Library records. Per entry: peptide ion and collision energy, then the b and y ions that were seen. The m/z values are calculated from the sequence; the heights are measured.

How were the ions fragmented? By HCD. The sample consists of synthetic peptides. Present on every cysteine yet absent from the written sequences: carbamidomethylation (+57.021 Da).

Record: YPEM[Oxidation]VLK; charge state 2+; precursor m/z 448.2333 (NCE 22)
147.113 8 y1
260.197 2 y2
261.123 6 b2
366.702 100 y6²⁺
506.301 3 y4
635.343 21 y5
636.270 2 b5
732.396 58 y6
749.354 6 b6

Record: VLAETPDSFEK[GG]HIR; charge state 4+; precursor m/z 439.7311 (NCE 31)
175.119 25 y1
213.135 2 y3²⁺
213.160 29 b2
284.197 12 b3
288.203 18 y2
315.175 3 y6³⁺
334.204 6 y4²⁺
398.725 6 y5²⁺
413.239 9 b4
414.879 35 y9³⁺
425.262 29 y3
448.562 3 y10³⁺
472.259 22 y6²⁺
514.287 7 b5
515.775 48 y7²⁺
573.289 44 y8²⁺
621.815 100 y9²⁺
667.400 23 y4
672.339 25 y10²⁺
736.860 4 y11²⁺
772.379 6 y12²⁺
796.442 24 y5
943.511 10 y6
1030.543 10 y7
1145.570 9 y8
1242.623 2 y9

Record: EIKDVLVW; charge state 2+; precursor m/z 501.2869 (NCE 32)
205.097 100 y1
304.166 21 y2
371.229 2 b3
486.256 11 b4
585.324 18 b5
698.408 24 b6
759.440 4 y6
797.477 9 b7

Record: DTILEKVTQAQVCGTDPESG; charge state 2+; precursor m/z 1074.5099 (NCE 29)
217.082 4 b2
292.114 3 y3
330.166 12 b3
389.167 100 y4
443.250 10 b4
504.194 17 y5
572.293 13 b5
662.263 10 y7
700.388 7 b6
799.456 31 b7
822.293 29 y8
900.504 17 b8
921.362 9 y9
1028.562 15 b9
1049.420 5 y10
1099.599 14 b10
1120.458 4 y11
1227.658 10 b11
1326.726 11 b12

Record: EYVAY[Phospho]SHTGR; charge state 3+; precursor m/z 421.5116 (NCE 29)
175.119 4 y1
232.140 9 y2
235.627 4 y4²⁺
279.143 9 y5²⁺
293.113 3 b2
333.188 19 y3
400.658 29 y6²⁺
436.177 100 y7²⁺
470.247 13 y4
485.711 20 y8²⁺
557.279 28 y5
800.309 17 y6
871.346 12 y7

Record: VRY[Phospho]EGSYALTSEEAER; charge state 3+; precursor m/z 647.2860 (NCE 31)
175.119 12 y1
304.162 3 y2
375.199 12 y3
411.185 3 y7²⁺
468.187 10 b7²⁺
499.206 2 b3
503.705 16 b8²⁺
504.241 24 y4
560.247 2 b9²⁺
610.771 12 b10²⁺
633.284 27 y5
685.271 5 b5
720.316 74 y6
721.326 13 y13²⁺
772.303 15 b6
821.364 100 y7
934.448 32 y8
935.366 24 b7
1005.485 12 y9
1006.403 82 b8
1119.487 15 b9

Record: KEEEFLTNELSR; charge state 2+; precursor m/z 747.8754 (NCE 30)
175.119 65 y1
258.145 22 b2
262.151 11 y2
375.235 20 y3
387.187 22 b3
504.278 12 y4
516.230 13 b4
617.304 17 b10²⁺
618.321 26 y5
663.298 14 b5
719.368 100 y6
776.383 15 b6
832.452 74 y7
877.430 10 b7
979.521 78 y8
1108.563 49 y9
1120.516 8 b9
1237.606 93 y10
1366.649 49 y11

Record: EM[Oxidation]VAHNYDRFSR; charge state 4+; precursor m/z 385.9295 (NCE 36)
175.119 29 y1
262.151 19 y2
283.164 53 y4²⁺
340.677 15 y5²⁺
365.509 53 y8³⁺
389.188 12 y9³⁺
409.219 25 y3
422.209 38 y6²⁺
471.223 14 y11³⁺
479.230 100 y7²⁺
547.760 36 y8²⁺
565.320 7 y4
583.279 27 y9²⁺